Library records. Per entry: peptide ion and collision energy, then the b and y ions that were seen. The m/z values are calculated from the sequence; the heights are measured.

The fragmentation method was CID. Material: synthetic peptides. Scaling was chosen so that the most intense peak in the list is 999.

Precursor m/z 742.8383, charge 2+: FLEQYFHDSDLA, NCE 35
261.160 30 b(2)
390.202 40 b(3)
518.261 30 b(4)
612.762 30 y(10)++
641.772 859 b(10)++
657.284 60 y(6)
669.304 80 y(11)++
681.324 80 b(5)
698.314 999 b(11)++
804.352 80 y(7)
828.393 40 b(6)
965.452 30 b(7)
967.416 90 y(8)
1080.479 20 b(8)
1095.474 60 y(9)
1167.510 40 b(9)
1224.517 90 y(10)
1282.537 380 b(10)
1337.601 10 y(11)

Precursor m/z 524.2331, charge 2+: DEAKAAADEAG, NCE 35
245.077 90 b(2)
258.127 20 b(5)++
276.119 20 y(3)
316.114 70 b(3)
386.677 60 b(8)++
391.146 90 y(4)
402.198 10 y(9)++
444.209 70 b(4)
451.199 280 b(9)++
462.183 120 y(5)
466.720 20 y(10)++
486.717 999 b(10)++
515.246 559 b(5)
533.220 20 y(6)
586.283 200 b(6)
604.257 30 y(7)
657.320 170 b(7)
732.352 40 y(8)
772.347 110 b(8)
803.389 80 y(9)
901.390 240 b(9)

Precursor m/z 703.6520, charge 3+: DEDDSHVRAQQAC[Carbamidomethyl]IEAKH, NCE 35
245.077 30 b(2)
355.209 40 y(3)
360.104 20 b(3)
414.705 10 y(7)++
475.131 30 b(4)
477.699 30 b(8)++
484.251 20 y(4)
513.218 30 b(9)++
562.163 20 b(5)
577.247 90 b(10)++
578.282 40 y(10)++
597.336 40 y(5)
641.276 100 b(11)++
656.333 120 y(11)++
676.795 120 b(12)++
757.366 220 y(6)
774.397 110 y(13)++
798.290 140 b(7)
813.352 120 b(14)++
817.913 170 y(14)++
828.403 50 y(7)
875.426 80 y(15)++
877.874 500 b(15)++
913.392 599 b(16)++
932.940 150 y(16)++
954.391 30 b(8)
956.462 30 y(8)
977.440 999 b(17)++
1025.428 20 b(9)
1153.487 40 b(10)
1155.557 20 y(10)
1281.545 40 b(11)
1352.583 50 b(12)
1512.613 10 b(13)
1625.697 20 b(14)

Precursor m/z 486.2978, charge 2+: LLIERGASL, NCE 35
219.134 140 y(2)
227.175 380 b(2)
340.259 50 b(3)
341.716 10 b(6)++
347.193 10 y(4)
373.214 210 y(7)++
420.751 190 b(8)++
429.756 40 y(8)++
469.302 40 b(4)
503.294 70 y(5)
625.403 60 b(5)
632.336 280 y(6)
682.425 10 b(6)
745.420 999 y(7)
753.462 250 b(7)
840.494 100 b(8)
858.504 50 y(8)

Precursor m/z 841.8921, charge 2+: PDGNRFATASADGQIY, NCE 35
295.165 10 y(2)
465.725 10 b(9)++
540.253 30 b(5)
595.272 10 y(5)
602.273 40 b(12)++
630.784 20 b(13)++
650.320 20 y(12)++
666.309 70 y(6)
687.321 30 b(6)
694.813 290 b(14)++
735.852 10 y(14)++
751.355 999 b(15)++
753.341 40 y(7)
758.358 60 b(7)
824.378 40 y(8)
859.406 20 b(8)
925.426 10 y(9)
930.443 80 b(9)
1017.475 30 b(10)
1088.512 50 b(11)
1143.532 100 y(11)
1203.539 90 b(12)
1388.619 30 b(14)

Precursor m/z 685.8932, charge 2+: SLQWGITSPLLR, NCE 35
201.123 20 b(2)
288.203 30 y(2)
329.182 160 b(3)
401.287 20 y(3)
498.340 500 y(4)
515.261 260 b(4)
521.806 20 y(9)++
572.283 190 b(5)
585.372 999 y(5)
642.377 170 y(11)++
786.414 320 b(7)
799.504 280 y(7)
856.525 789 y(8)
873.446 180 b(8)
1042.604 609 y(9)
1083.583 30 b(10)
1170.663 20 y(10)
1196.667 50 b(11)

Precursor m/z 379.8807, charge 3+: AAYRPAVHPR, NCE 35
143.081 50 b(2)
175.119 30 y(1)
205.119 50 y(3)++
254.653 10 y(4)++
272.172 220 y(2)
315.672 30 b(6)++
338.698 20 y(6)++
365.206 60 b(7)++
409.231 90 y(3)
416.749 40 y(7)++
433.735 90 b(8)++
462.246 10 b(4)
498.280 999 y(8)++
508.299 20 y(4)
533.799 380 y(9)++
630.336 40 b(6)
676.389 20 y(6)
729.404 80 b(7)

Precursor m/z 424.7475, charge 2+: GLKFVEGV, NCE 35
171.113 240 b(2)
175.108 410 y(2)
299.208 160 b(3)
304.150 260 y(3)
337.697 10 b(6)++
366.208 120 b(7)++
396.237 60 y(7)++
403.219 70 y(4)
446.276 50 b(4)
545.345 529 b(5)
550.287 509 y(5)
674.387 839 b(6)
678.382 999 y(6)
731.409 310 b(7)

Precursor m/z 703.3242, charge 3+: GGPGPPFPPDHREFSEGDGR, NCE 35
232.140 216 y(2)
269.124 67 b(4)
366.177 67 b(5)
384.170 13 y(7)++
404.189 27 y(4)
526.741 94 y(9)++
528.749 54 b(11)++
533.231 27 y(5)
595.271 918 y(10)++
606.799 13 b(12)++
610.298 324 b(7)
620.263 94 y(6)
652.784 148 y(11)++
671.320 243 b(13)++
744.855 121 b(14)++
749.837 729 y(13)++
767.332 54 y(7)
788.371 27 b(15)++
804.404 27 b(9)
823.371 67 y(14)++
852.892 54 b(16)++
871.898 540 y(15)++
881.403 13 b(17)++
896.374 54 y(8)
919.431 270 b(10)
920.424 985 y(16)++
938.916 999 b(18)++
948.935 540 y(17)++
967.427 67 b(19)++
997.461 27 y(18)++
1025.972 13 y(19)++
1056.490 40 b(11)
1189.534 40 y(10)

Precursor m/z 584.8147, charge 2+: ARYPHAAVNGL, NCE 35
189.123 20 y(2)
228.146 70 b(2)
303.166 150 y(3)
313.164 50 b(5)++
348.682 160 b(6)++
384.201 649 b(7)++
391.209 130 b(3)
402.235 30 y(4)
433.735 490 b(8)++
471.246 50 y(9)++
473.272 110 y(5)
488.262 40 b(4)
490.757 999 b(9)++
519.267 729 b(10)++
544.309 120 y(6)
549.296 20 y(10)++
625.320 360 b(5)
681.368 50 y(7)
696.358 370 b(6)
767.395 350 b(7)
778.421 100 y(8)
866.463 509 b(8)
941.484 60 y(9)
980.506 10 b(9)

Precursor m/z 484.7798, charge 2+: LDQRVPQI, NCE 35
229.118 60 b(2)
260.160 20 y(2)
355.203 20 b(6)++
357.177 669 b(3)
370.724 80 y(6)++
419.233 999 b(7)++
428.238 70 y(7)++
456.282 70 y(4)
513.278 60 b(4)
612.383 819 y(5)
709.399 30 b(6)
740.441 110 y(6)
837.458 60 b(7)
855.468 30 y(7)

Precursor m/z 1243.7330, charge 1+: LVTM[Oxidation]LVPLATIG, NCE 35
461.243 32 b(4)
571.345 483 y(6)
574.327 48 b(5)
670.413 32 y(7)
673.395 322 b(6)
770.448 129 b(7)
883.532 145 b(8)
954.569 644 b(9)
1031.581 32 y(10)
1055.617 370 b(10)
1168.701 999 b(11)

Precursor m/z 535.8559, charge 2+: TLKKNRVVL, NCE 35
215.139 67 b(2)
231.170 34 y(2)
343.234 34 b(3)
364.742 22 y(6)++
371.240 22 b(6)++
420.774 236 b(7)++
428.790 977 y(7)++
470.309 999 b(8)++
471.329 415 b(4)
485.332 112 y(8)++
486.340 56 y(4)
585.372 11 b(5)
600.383 303 y(5)
728.478 618 y(6)
741.473 22 b(6)
840.541 56 b(7)
856.573 247 y(7)

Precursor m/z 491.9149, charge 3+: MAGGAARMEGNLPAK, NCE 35
203.085 70 b(2)
543.790 50 y(10)++
579.308 30 y(11)++
607.819 40 y(12)++
636.330 999 y(13)++
671.848 529 y(14)++